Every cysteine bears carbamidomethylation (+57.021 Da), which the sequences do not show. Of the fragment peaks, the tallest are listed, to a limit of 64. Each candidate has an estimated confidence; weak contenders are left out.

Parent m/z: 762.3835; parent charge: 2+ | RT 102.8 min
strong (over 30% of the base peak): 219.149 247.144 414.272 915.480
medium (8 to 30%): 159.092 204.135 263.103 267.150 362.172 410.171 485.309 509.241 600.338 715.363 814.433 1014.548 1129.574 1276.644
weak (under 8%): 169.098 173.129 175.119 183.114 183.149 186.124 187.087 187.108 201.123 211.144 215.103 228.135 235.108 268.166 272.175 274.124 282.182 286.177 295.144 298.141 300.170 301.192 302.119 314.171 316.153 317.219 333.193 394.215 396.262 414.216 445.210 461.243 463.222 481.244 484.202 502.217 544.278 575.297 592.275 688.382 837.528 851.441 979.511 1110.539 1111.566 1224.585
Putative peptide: LWNMQYLNQWK - 90%
PTMs: none; Monoisotopic mass: 1522.7391 Da; Bonds covered: 8 of 10; Species: Bombyx mori; Observed mass: 1522.752 Da; Order not fixed by the main ion series: L1-W2, W10-K11
Explained peaks:
- 159.09: imm W
- 272.18: a2+
- 300.17: b2+
- 333.19: y2+
- 414.22: b3+
- 461.24: y3+
- 575.30: y4+
- 688.38: y5+
- 851.44: y6+
- 979.51: y7+
- 1110.54: y8+
- 1224.59: y9+
Likely also present: VFFDVTVDDAPLGK (2+), giving y2+ 204.14, b2+ 247.14, y3+ 317.22, b3+ 394.22, y4+ 414.27, y5+ 485.31, b4+ 509.24, y6+ 600.34, y7+ 715.36, y8+ 814.43, y9+ 915.48, y10+ 1014.55, y11+ 1129.57, y12+ 1276.64

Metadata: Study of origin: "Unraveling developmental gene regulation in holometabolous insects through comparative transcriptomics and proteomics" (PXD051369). organism=Bombyx mori. Digestion was done with trypsin. MS instrument: Orbitrap Exploris 480 | fragmentation: HCD.